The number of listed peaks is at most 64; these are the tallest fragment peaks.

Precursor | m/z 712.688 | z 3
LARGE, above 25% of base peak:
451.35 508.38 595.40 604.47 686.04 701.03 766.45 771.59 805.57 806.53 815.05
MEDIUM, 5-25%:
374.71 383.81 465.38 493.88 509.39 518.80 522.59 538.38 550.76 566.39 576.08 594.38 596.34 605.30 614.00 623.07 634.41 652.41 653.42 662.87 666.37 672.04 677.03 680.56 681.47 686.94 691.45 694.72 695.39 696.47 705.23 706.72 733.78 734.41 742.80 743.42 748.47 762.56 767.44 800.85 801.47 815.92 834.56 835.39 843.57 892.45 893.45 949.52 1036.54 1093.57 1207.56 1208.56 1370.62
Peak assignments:
- y1, 451.35
- y2, 508.38
- y3, 595.40
- y4, 652.41
- y6, 766.45
- y6 2+, 383.81
- y7 2+, 465.38
- y8 2+, 493.88
- y9 2+, 522.59
- y10 2+, 550.76
- y11 2+, 594.38
- y12 2+, 623.07
- y13 2+, 666.37
- b5, 734.41
- b6, 805.57
- b7, 892.45
- b8, 949.52
- b9, 1036.54
- b9 2+, 518.80
- b10, 1093.57
- b12, 1207.56
- b12 2+, 604.47
- b13, 1370.62
- b13 2+, 686.04
- b15 2+, 742.80
- b16 2+, 771.59
- b17 2+, 815.05
- b18 2+, 843.57
- y4-H2O, 634.41
- y5-H2O, 691.45
- y6-H2O, 748.47
- y12-H2O 2+, 614.00
- b10-H2O 2+, 538.38
- b13-H2O 2+, 677.03
- b16-H2O 2+, 762.56
- b18-H2O 2+, 834.56
- parent-H2O 3+, 706.72
- y2 isotope, 509.39
- y3 isotope, 596.34
- y4 isotope, 653.42
- y6 isotope, 767.44
- b7 isotope, 893.45
- b12 isotope, 1208.56
Likeliest peptide: [TMTpro]-GGGEEASGSGGGYGGGSGK[TMTpro]
ID confidence: secure, 99%
Formula: C75[13C]14H140N22[15N]4O34
Calculated monoisotopic mass: 2135.0376 Da
Intensity explained: 74%
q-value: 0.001
Protein's organism: Homo sapiens
Peptide ends: one end was not made by the enzyme
Stretches of unproven order: G1-E5

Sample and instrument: Sample from Homo sapiens. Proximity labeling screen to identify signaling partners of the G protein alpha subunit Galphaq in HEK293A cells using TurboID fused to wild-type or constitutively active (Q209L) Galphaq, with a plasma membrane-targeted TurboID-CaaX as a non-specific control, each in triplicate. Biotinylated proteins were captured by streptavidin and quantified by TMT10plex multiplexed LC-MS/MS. Experimental condition: strain: HEK293A; material: cells; extract: streptavidin pulldown of biotinylated proteins; multiplexed conditions: Galphaq(Q209L)-TurboID, Galphaq(wild type)-TurboID, TurboID-CaaX control. Digestion protease: trypsin. The measurements used Orbitrap Fusion as the mass spectrometer and CID for fragmentation. Fragment tolerance: 0.5 m/z.